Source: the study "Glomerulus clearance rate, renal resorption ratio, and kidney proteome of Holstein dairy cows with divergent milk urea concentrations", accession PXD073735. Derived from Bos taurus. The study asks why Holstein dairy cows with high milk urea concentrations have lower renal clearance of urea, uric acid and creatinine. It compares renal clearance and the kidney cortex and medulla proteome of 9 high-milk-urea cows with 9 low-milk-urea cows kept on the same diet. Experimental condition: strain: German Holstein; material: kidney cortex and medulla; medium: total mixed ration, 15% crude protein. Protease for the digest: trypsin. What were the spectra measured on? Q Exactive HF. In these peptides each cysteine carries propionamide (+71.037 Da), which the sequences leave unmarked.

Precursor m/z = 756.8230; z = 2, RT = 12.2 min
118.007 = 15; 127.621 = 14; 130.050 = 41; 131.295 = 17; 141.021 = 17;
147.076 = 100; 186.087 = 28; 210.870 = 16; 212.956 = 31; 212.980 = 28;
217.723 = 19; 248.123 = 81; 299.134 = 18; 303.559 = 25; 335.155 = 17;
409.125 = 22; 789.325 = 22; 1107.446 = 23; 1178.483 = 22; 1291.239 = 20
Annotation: 130.050 (y1-17), 147.076 (y1), 186.087 (b2), 248.123 (y2), 335.155 (y3), 789.325 (b7), 1107.446 (b11), 1178.483 (b12)
Top candidate: GQYVHM[Oxidation]GSSGSASTQ - highly likely, 85%
Error: +0.2 ppm
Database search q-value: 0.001
Source protein: Fructose-bisphosphate aldolase B (ALDOB, Q3T0S5)
Precursor neutral mass: 1511.631 Da
Cleavage: one end was not made by the enzyme